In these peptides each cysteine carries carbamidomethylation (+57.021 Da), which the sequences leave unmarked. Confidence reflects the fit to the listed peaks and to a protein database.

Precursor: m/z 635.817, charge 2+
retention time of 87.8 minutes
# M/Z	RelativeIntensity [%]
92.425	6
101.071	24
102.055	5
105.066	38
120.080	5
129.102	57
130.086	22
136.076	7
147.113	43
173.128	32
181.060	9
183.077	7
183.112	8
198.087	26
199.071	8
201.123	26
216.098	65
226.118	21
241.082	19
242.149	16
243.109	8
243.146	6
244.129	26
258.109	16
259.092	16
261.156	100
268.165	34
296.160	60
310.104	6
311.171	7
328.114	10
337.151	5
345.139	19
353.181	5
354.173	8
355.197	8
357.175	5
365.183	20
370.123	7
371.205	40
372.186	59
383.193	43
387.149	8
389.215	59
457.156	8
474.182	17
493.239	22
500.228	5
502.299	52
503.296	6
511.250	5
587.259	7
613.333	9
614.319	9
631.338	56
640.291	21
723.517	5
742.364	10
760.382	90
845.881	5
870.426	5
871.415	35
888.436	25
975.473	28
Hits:
- (-17.03)-QALSQEEIQNK (99%)
Modifications: cyclisation to pyroglutamate on the N-terminus
Calculated mass: 1269.6201 Da
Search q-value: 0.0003
Protein: CagA (cagA, Q6VRJ6)
Residues: 390-400
Measured neutral mass: 1269.619 Da
Residues whose order the peaks leave open: Q1-A2
Fragment ions:
101.071 immonium Q
102.055 immonium E
129.102 y1-H2O
130.086 y1-NH3
147.113 y1
173.128 internal LS-CO
183.077 b2
183.112 internal LS-H2O
198.087 internal SQ-H2O
201.123 internal LS
216.098 internal SQ
241.082 internal EE-H2O
242.149 internal IQ
243.109 internal QN
243.146 y2-H2O
244.129 y2-NH3
258.109 internal QE
259.092 internal EE
261.156 y2
268.165 a3
296.160 b3
345.139 internal SQE
355.197 a4
365.183 b4-H2O
371.205 y3-H2O
372.186 y3-NH3
383.193 b4
387.149 internal QEE
389.215 y3
474.182 internal SQEE
493.239 b5-H2O
502.299 y4
511.250 b5
613.333 y5-H2O
614.319 y5-NH3
631.338 y5
640.291 b6
760.382 y6
870.426 y7-H2O
871.415 y7-NH3
888.436 y7
975.473 y8

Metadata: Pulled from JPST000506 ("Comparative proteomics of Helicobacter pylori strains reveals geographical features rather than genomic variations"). Protein cleavage by trypsin.